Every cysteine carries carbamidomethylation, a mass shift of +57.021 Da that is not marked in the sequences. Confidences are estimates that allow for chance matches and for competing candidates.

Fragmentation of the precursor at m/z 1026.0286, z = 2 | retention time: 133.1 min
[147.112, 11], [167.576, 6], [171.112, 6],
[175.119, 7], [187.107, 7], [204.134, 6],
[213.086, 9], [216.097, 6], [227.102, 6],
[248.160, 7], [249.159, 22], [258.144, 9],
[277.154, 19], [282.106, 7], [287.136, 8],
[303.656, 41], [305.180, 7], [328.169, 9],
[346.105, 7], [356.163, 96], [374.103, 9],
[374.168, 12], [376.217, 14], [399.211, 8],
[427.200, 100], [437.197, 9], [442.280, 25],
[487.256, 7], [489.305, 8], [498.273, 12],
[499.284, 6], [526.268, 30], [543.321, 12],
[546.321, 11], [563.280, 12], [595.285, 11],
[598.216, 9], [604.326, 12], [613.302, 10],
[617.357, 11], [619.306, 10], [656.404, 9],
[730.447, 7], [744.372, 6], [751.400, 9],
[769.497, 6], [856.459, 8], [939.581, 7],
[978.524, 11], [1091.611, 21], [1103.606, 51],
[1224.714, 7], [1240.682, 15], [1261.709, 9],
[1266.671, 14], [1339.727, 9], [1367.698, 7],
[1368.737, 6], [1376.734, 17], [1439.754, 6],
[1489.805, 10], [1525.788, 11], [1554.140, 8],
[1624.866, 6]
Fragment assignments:
147.112 → y1
248.160 → y2
546.321 → y5
617.357 → y6
730.447 → y7
1103.606 → y10
1266.671 → y11
1525.788 → y14
1624.866 → y15
356.163 → b3
427.200 → b4
526.268 → b5
613.302 → b6
595.285 → b6-H2O
328.169 → a3
498.273 → a5
171.112 → int AV
187.107 → int VS
227.102 → int PE
258.144 → int AVS
374.168 → int PEF
487.256 → int PEFL
ID: [Gln->pyro-Glu]-QMLAVSATYPEFLANALTK - 99%
Mods: cyclisation to pyroglutamate on the N-terminus; Chemical formula: C94H147N21O28S; Error: -0.9 ppm; Bonds covered: 11 of 18; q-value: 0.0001; Protein: Probable ATP-dependent RNA helicase DDX20 (DDX20, Q9UHI6); Location: 238-256; Protein's organism: Homo sapiens
Apparently also in the isolation window: YLASGAIDGIINIFDIATGK, 2+, precursor 1026.55. Ions: y2 204.134, b2 277.154, y3 305.180, y4 376.217, y5 489.305, b6 563.280, y6 604.326, y7 751.400, y9 978.524, y10 1091.611, y12 1261.709, y13 1376.734

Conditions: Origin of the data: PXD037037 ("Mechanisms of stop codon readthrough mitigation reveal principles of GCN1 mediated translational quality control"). The study covers Caenorhabditis elegans and Homo sapiens. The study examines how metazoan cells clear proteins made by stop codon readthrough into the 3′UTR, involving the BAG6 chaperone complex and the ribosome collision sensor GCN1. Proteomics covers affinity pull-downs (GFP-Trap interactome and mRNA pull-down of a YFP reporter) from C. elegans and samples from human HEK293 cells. Digestion protease: trypsin. Acquisition details: instrument Q Exactive HF, fragmentation HCD.